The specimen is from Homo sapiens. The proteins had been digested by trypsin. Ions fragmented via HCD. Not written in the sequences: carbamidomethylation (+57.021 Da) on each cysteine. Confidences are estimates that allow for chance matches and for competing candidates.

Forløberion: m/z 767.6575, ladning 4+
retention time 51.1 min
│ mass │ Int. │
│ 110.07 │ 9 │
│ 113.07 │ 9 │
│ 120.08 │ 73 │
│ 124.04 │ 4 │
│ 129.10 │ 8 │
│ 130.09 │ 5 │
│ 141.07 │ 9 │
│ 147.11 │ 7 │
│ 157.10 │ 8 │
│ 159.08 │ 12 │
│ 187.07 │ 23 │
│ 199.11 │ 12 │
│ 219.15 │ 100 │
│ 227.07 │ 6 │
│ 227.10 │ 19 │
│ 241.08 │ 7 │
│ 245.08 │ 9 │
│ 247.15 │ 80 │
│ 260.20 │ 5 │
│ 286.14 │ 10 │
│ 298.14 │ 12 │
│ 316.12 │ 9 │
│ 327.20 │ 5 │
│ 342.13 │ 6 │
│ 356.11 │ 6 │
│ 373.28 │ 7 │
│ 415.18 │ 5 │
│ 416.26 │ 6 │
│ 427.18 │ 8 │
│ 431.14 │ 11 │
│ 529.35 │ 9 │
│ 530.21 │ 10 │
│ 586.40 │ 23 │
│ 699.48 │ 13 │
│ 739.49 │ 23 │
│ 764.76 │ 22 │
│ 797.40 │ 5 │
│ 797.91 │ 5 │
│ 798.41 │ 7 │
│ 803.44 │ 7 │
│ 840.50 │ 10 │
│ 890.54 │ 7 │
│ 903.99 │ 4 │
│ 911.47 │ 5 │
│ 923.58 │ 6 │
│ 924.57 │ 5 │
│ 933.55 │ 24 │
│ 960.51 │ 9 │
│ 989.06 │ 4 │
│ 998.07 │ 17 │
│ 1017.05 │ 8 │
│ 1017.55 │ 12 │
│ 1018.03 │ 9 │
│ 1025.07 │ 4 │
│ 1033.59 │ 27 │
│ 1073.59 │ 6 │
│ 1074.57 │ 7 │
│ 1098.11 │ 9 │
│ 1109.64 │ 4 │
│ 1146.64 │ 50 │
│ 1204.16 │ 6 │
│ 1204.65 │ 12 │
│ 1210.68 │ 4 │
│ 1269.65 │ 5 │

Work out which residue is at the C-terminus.
It is lysine (K).

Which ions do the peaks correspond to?
| m/z | ion |
|---|---|
| 219.15 | a2 |
| 247.15 | b2 |
| 120.08 | imm(F) |
| 1146.64 | y22^2+ |
| 1033.59 | y20^2+ |
| 933.55 | y18^2+ |
| 586.40 | y6 |
| 187.07 | int. GE |
| 764.76 | y22^3+ |
| 227.10 | int. PE |
| 998.07 | y19^2+ |
| 699.48 | y7 |
| 298.14 | int. PEA |
| 199.11 | int. PE-CO |
| 159.08 | int. TG |
| 431.14 | int. GEED |
| 840.50 | y16^2+ |
| 286.14 | int. VGE |
| 316.12 | int. GEE |
| 245.08 | int. ED |
| 141.07 | int. TG-H2O |
| 110.07 | imm(H) |
| 1098.11 | y21^2+ |
| 129.10 | y1-H2O |
| 427.18 | int. PEAE |
| 157.10 | int. VG |
| 147.11 | y1 |
| 373.28 | y3 |
| 1204.16 | y23^2+ |
| 342.13 | int. EDP |
| 923.58 | y9 |
| 227.07 | int. ED-H2O |
| 415.18 | int. VGEE |
| 260.20 | y2 |
| 130.09 | y1-NH3 |
| 327.20 | int. IGGV |
| 989.06 | y19-H2O^2+ |
| 1025.07 | y20-NH3^2+ |
| 1210.68 | y12 |
| 1109.64 | y11 |

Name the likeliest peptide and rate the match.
{"VFVGEEDPEAESVTLRVTGESHIGGVLLK": "99%"}